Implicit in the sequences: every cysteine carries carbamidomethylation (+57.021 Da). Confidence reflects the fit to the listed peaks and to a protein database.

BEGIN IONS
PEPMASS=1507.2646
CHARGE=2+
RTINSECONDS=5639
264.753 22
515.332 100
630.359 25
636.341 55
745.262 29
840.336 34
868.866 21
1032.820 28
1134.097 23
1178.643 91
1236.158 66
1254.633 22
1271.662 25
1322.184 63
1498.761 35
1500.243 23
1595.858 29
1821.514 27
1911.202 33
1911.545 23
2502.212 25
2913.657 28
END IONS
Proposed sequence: (+42.01)-AAADGDDSLYPIAVLIDELRNEDVQLR
Confidence: probable, 90%
Other possibilities: none in contention
Modified residues: acetylation on the N-terminus
Chemical formula: C130H209N35O47
Calculated monoisotopic mass: 3012.5040 Da
Precursor mass error: +3.5 ppm
Intensity explained: 59%
Protein match: Serine/threonine-protein phosphatase 2A 65 kDa regulatory subunit A alpha isoform (PPP2R1A, P30153)
Residues: 2-28
Peaks accounted for:
515.332 y4
1178.643 y20^2
1236.158 y21^2
1322.184 y23^2
1498.761 p-NH3^2
840.336 b9-H2O
745.262 b8
630.359 y5
1271.662 y10
1254.633 y10-NH3

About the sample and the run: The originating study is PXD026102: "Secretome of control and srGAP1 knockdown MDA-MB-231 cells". The biological material was derived from Homo sapiens. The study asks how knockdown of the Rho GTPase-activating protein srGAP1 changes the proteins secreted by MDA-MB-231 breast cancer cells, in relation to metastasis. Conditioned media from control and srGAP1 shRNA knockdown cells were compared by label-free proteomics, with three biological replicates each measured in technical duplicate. Proteins were cut into peptides with trypsin. The mass spectrometer used for acquisition was Q Exactive HF.